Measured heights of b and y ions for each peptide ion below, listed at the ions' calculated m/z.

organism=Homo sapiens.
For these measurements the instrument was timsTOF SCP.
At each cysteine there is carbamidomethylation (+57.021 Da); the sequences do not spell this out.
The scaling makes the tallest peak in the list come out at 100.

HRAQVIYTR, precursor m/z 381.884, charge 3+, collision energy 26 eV
247.135 (91) b4^2+; 276.167 (73) y2; 294.167 (75) b2; 365.204 (56) b3; 439.230 (71) y3; 493.263 (36) b4; 503.793 (100) y8^2+; 552.314 (47) y4
592.331 (50) b5; 651.382 (38) y5; 705.415 (26) b6; 779.441 (50) y6

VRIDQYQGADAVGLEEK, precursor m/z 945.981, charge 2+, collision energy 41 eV
276.155 (81) y2; 405.198 (100) y3; 484.288 (74) b4; 575.304 (72) y5; 674.372 (41) y6; 745.409 (54) y7; 860.436 (17) y8; 903.468 (86) b7
1146.554 (71) b10

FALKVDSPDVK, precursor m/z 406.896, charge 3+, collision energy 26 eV
246.181 (65) y2; 444.245 (100) y8^2+; 458.261 (72) y4; 536.306 (77) y10^2+; 545.293 (44) y5; 660.320 (41) y6; 759.388 (75) y7; 887.483 (46) y8

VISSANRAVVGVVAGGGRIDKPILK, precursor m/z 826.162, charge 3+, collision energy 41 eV
260.197 (100) y2; 449.759 (43) b9^2+; 470.334 (75) y4; 527.804 (85) b11^2+; 577.338 (98) b12^2+; 598.429 (47) y5; 626.872 (71) b13^2+; 826.540 (25) y7
898.510 (41) b9; 940.029 (63) b20^2+; 997.579 (40) b10; 1052.603 (59) b22^2+; 1054.600 (51) b11; 1109.145 (58) b23^2+; 1165.687 (51) b24^2+; 1224.742 (36) y12

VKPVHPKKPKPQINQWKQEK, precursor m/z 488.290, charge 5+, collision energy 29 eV
404.214 (51) y3; 457.800 (49) b8^2+; 480.749 (70) y7^2+; 532.309 (39) y4; 561.351 (44) b5; 601.320 (52) y9^2+; 649.846 (100) y10^2+; 713.894 (45) y11^2+
718.388 (47) y5; 762.420 (36) y12^2+; 786.498 (35) b7; 826.468 (54) y13^2+; 846.447 (57) y6; 890.515 (45) y14^2+; 939.041 (60) y15^2+; 960.490 (11) y7
1073.574 (24) y8; 1298.685 (40) y10

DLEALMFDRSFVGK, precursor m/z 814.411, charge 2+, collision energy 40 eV
358.161 (57) b3; 429.198 (63) b4; 537.303 (100) y5; 542.282 (39) b5; 693.404 (81) y6; 808.431 (55) y7; 955.500 (31) y8; 1086.540 (14) y9